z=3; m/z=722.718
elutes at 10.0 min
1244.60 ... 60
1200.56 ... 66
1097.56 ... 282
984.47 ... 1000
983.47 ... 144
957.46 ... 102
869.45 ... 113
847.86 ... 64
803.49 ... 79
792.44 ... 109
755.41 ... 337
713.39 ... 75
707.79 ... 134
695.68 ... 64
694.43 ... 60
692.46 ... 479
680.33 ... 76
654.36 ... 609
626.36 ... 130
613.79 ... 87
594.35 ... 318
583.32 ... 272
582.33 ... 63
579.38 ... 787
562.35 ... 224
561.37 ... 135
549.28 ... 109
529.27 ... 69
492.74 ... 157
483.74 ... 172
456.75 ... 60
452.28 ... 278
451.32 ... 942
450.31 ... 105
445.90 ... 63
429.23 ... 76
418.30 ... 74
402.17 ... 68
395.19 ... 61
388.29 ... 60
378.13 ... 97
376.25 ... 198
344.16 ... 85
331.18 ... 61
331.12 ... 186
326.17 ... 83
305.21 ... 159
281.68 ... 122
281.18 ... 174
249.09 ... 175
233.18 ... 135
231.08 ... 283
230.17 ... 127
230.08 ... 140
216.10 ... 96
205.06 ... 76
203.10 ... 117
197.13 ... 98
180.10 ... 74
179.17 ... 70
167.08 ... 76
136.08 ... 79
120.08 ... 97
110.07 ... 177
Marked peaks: 451.32 = y1 | 579.38 = y2 | 692.46 = y3 | 452.28 = b1 | 583.32 = b2 | 654.36 = b3 | 755.41 = b4 | 869.45 = b5 | 984.47 = b6 | 1097.56 = b7 | 1244.60 = b8 | 561.37 = y2-H2O | 562.35 = y2-NH3 | 281.68 = y2-NH3++ | 803.49 = y4-H2O | 626.36 = a3 | 216.10 = internal TN | 230.08 = internal ND | 231.08 = internal M[Oxidation]T-H2O | 249.09 = internal M[Oxidation]T | 331.12 = internal TND | 378.13 = internal M[Oxidation]TE | 120.08 = imm. F | 305.21 = whole tag
Candidate sequences:
* [TMTpro]-FMATNDLM[Oxidation]TELQK[TMTpro] (confidence 99%)
PTMs: a TMTpro tag on the N-terminus, oxidation on M8 and a TMTpro tag on K13 | Share of listed intensity explained: 64% | Backbone bonds with an ion: 11 of 12 | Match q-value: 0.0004 | Residues the ladder does not order: T9-E10

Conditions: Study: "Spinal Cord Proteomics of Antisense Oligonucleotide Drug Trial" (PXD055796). Sample organism: Homo sapiens. The sample: run type: fraction series; material: spinal cord tissue; extract: high-pH reversed-phase peptide fraction; fraction: 05. The protease used was trypsin. The spectra come from Orbitrap Astral, and fragmentation was by HCD.